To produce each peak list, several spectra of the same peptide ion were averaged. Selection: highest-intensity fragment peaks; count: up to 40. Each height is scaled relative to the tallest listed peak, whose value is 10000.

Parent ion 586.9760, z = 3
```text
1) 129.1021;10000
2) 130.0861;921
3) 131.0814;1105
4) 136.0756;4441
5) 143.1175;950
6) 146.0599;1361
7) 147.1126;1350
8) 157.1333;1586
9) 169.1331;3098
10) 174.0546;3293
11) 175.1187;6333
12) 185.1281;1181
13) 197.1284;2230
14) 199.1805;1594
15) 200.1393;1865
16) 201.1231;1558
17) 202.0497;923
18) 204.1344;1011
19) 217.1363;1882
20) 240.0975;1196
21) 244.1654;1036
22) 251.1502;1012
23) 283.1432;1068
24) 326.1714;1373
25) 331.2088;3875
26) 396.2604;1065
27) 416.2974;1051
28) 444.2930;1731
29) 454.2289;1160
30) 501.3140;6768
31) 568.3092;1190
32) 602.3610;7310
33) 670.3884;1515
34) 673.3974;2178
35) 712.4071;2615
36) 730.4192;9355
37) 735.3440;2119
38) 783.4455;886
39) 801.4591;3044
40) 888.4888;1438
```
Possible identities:
1. KAPVEQW(diox)SAGATGLGVR (very high, 99%)
PTMs: dioxidation on W7; Formula: C76H123N23O25; Calculated monoisotopic mass: 1757.9060 Da; Cleavages seen: 11 of 16; Taxon: Escherichia coli; Order not fixed by the main ion series: K1-A2, P3-V4, E5-W7, G15-V16
Peaks accounted for:
* 175.1187 = y1 +R
* 331.2088 = y3 +GV
* 444.2930 = y4 +L
* 501.3140 = y5 +G
* 602.3610 = y6 +T
* 673.3974 = y7 +A
* 730.4192 = y8 +G
* 801.4591 = y9 +A
* 888.4888 = y10 +S
* 200.1393 = b2 +KA
* 396.2604 = b4 +PV
* 712.4071 = y8-H2O
* 783.4455 = y9-H2O
* 169.1331 = internal PV-CO
* 197.1284 = internal PV
* 326.1714 = internal PVE
* 454.2289 = internal PVEQ

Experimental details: The biological material was derived from Escherichia coli. Fragmentation mode: HCD.